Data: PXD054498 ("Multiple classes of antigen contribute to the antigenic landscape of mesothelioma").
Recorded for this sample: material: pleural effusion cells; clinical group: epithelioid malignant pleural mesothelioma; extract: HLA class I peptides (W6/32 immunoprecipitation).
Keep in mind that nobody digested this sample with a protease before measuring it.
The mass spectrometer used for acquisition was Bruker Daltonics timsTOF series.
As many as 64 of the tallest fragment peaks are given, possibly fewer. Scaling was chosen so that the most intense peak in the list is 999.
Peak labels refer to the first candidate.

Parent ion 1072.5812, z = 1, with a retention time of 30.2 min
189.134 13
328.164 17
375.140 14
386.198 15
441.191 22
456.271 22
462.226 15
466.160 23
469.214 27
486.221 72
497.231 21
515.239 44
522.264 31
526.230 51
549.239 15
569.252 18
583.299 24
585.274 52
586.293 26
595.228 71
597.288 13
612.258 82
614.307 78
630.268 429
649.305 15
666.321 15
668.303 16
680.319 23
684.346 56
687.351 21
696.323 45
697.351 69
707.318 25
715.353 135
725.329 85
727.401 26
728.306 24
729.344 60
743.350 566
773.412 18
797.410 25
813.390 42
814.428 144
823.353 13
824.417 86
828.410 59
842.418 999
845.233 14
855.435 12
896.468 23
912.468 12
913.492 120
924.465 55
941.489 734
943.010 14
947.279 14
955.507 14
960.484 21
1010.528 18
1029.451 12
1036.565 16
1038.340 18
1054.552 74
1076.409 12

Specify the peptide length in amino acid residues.
9 residues long.

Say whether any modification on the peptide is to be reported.
The answer is no.

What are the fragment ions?
842.418 b7 | 941.489 b8 | 743.350 b6 | 630.268 b5 | 814.428 a7 | 715.353 a6 | 913.492 a8 | 824.417 b7-H2O | 725.329 b6-H2O | 612.258 b5-H2O | 1054.552 precursor-H2O | 486.221 internal QEDI | 924.465 b8-NH3 | 515.239 b4 | 497.231 b4-H2O | 386.198 b3

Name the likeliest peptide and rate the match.
* KEQEDIVVL (0.99)

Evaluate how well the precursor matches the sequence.
The calculated value is m/z 1072.5885, and the resulting error is -6.8 ppm.

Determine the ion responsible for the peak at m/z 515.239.
For m/z 515.239, the assignment is b4: the first 4 residues (KEQE), charge 1+.

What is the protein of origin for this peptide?
Intersectin-1 (ITSN1, Q15811), residues 463 to 471.

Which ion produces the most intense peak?
The signal at m/z 842.418 is annotated b7: the first 7 residues (KEQEDIV), charge 1+.